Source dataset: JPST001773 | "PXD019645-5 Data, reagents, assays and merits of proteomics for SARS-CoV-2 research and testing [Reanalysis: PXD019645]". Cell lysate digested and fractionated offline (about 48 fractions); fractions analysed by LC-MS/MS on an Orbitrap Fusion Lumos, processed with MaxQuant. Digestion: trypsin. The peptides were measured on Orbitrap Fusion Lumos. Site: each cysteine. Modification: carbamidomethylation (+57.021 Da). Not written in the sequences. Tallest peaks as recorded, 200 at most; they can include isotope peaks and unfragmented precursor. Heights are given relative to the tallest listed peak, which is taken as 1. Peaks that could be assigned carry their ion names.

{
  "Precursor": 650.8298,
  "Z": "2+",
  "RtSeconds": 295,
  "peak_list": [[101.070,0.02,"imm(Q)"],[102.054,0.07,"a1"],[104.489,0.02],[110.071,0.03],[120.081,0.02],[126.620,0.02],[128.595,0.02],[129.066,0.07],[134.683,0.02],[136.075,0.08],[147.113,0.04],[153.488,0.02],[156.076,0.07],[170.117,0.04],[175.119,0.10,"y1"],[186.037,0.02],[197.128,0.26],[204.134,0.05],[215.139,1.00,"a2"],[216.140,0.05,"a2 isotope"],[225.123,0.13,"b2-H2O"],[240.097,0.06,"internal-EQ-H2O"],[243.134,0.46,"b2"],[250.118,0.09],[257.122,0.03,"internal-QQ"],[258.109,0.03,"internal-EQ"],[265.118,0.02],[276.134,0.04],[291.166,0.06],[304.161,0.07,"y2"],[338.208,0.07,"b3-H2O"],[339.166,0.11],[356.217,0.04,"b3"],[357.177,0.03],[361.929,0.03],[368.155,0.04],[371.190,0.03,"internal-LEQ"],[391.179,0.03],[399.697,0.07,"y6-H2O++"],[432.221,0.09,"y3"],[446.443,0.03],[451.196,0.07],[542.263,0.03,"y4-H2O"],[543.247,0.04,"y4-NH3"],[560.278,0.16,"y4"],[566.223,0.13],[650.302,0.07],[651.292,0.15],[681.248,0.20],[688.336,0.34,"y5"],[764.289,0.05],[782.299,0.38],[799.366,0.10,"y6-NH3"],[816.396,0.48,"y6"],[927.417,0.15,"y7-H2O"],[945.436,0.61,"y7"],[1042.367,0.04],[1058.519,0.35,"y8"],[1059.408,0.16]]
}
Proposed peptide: EILEQQQQER (confidence 99%)
Modifications: none
Monoisotopic mass: 1299.6419 Da